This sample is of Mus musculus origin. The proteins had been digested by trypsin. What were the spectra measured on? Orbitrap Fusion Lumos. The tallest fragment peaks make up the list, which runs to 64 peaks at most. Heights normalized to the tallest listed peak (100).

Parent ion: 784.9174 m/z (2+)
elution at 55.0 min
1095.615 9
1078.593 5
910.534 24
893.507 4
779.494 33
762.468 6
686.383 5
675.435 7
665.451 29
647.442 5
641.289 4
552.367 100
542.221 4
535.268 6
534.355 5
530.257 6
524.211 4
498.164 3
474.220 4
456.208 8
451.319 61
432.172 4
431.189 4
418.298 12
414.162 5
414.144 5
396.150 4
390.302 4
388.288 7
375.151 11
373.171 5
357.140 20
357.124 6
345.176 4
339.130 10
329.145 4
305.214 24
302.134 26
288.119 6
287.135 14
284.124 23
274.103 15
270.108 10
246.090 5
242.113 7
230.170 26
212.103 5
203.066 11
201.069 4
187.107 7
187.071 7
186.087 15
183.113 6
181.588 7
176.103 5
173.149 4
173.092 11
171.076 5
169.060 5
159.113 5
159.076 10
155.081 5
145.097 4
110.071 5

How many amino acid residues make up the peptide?
12 residues in total.

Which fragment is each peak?
internal AT-CO: 145.097
internal AT-H2O: 155.081
internal TG: 159.076
a2: 159.113
internal AT: 173.092
internal GQ: 186.087
internal DA: 187.071
b2: 187.107
internal SD: 203.066
internal MN: 246.090
internal DAT-H2O: 270.108
internal SDA: 274.103
b3-H2O: 284.124
internal TGQ: 287.135
internal DAT: 288.119
b3: 302.134
tag ion: 305.214
a4: 345.176
b4: 373.171
internal SDAT: 375.151
y1: 451.319
b5-H2O: 456.208
b5: 474.220
y2-H2O: 534.355
y2: 552.367
b7-H2O: 641.289
y3-H2O: 647.442
y3: 665.451
y4-NH3: 762.468
y4: 779.494
y5-NH3: 893.507
y5: 910.534
y7-NH3: 1078.593
y7: 1095.615

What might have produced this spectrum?
VSDATGQMNLTK[TMTpro] 0.99